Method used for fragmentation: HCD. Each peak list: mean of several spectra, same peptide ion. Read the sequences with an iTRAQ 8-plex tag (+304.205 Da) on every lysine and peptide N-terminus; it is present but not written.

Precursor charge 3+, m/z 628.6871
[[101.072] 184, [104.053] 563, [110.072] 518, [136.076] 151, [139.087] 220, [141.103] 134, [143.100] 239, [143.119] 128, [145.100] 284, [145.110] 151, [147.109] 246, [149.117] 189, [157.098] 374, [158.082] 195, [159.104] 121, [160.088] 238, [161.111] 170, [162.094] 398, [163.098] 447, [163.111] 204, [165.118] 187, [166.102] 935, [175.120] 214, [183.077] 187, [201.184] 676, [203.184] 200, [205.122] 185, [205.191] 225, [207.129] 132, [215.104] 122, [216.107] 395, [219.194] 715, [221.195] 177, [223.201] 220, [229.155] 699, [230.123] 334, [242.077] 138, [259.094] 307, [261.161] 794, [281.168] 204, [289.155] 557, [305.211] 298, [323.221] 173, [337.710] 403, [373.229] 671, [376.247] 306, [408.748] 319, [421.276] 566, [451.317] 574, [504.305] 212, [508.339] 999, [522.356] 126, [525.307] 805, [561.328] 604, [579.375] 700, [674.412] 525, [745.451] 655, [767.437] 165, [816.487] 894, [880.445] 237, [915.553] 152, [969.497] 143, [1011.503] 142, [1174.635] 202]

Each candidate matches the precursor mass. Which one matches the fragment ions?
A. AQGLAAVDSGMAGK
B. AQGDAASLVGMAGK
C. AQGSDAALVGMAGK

Option A, AQGLAAVDSGMAGK.

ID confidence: 0.99
Ion assignments: 508.34 y2, 816.49 b6, 579.38 y3, 745.45 b5, 561.33 b3, 451.32 y1, 104.05 immonium M, 674.41 b4, 376.25 b1, 305.21 whole tag, 504.31 b2, 1174.64 b10, 101.07 immonium Q, 767.44 y5, 915.55 b7, 969.50 y7